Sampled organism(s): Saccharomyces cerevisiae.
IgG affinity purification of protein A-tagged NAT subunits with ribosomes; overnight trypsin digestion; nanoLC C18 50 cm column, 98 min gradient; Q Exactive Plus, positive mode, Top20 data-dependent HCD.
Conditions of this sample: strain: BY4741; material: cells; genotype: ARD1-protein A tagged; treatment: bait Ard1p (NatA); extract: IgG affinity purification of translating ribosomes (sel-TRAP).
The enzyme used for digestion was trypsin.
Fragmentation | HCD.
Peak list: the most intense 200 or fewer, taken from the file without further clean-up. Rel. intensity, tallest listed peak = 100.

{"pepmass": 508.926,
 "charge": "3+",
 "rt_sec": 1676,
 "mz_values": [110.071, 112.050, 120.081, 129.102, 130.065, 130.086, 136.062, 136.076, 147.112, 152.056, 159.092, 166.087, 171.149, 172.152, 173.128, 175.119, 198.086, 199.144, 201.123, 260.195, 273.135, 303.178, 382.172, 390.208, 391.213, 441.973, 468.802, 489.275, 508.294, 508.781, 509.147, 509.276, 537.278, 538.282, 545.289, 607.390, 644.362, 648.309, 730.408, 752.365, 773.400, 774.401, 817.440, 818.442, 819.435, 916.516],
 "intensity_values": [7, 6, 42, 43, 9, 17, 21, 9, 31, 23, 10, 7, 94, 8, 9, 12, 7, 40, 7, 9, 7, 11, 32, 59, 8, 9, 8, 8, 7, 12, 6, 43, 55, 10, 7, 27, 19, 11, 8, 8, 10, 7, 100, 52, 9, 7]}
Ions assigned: y1+ (175.119), y3+ (303.178), y4+ (390.208), y5+ (537.278), y7+ (752.365), b5+ (545.289), b6+ (644.362), b7+ (773.400), y6-NH3+ (648.309), imm F (120.081), y4+ iso1 (391.213), y5+ iso1 (538.282), b7+ iso1 (774.401)
Interpretation: KIESSVESQFSAGR - 99%
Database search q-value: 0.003 | From protein: Small ribosomal subunit protein eS8A (RPS8A, P0CX39) | Observed mass: 1523.756 Da | Stretches of unproven order: K1-S5, S8-Q9, A12-G13